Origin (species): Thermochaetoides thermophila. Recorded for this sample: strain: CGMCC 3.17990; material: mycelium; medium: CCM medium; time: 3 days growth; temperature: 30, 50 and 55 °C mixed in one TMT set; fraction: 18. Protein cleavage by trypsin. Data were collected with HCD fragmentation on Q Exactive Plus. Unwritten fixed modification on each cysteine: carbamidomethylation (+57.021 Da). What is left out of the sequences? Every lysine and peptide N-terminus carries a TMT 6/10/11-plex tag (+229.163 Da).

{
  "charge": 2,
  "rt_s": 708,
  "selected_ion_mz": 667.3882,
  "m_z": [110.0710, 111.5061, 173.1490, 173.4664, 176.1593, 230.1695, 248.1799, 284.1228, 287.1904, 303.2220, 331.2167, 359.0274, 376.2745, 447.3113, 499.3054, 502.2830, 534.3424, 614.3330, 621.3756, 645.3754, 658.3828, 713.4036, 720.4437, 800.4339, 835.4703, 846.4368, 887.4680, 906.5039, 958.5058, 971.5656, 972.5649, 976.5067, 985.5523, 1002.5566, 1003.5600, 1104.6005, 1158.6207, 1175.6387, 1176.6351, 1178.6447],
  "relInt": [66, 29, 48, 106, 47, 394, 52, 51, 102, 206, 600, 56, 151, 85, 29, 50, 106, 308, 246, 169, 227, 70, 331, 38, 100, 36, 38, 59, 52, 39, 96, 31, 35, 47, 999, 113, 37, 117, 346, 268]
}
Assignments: 376.2745 -> y1 +K, 447.3113 -> y2 +A, 534.3424 -> y3 +S, 621.3756 -> y4 +S, 720.4437 -> y5 +V, 835.4703 -> y6 +D, 906.5039 -> y7 +A, 1003.5600 -> y8 +P, 502.2830 -> y8²⁺, 331.2167 -> b1 +T, 499.3054 -> b3 +PA, 614.3330 -> b4 +D, 713.4036 -> b5 +V, 800.4339 -> b6 +S, 887.4680 -> b7 +S, 958.5058 -> b8 +A, 985.5523 -> y8-H2O, 303.2220 -> a1, 658.3828 -> prec-H2O²⁺, 284.1228 -> int PAD, 230.1695 -> whole tag
Rank 1: TPADVSSAK (confidence 99%)
Molecular formula: C52[13C]8H102N12[15N]2O19
Precursor mass error: -2.7 ppm
Matched intensity: 70%
Backbone bonds with an ion: 8 of 8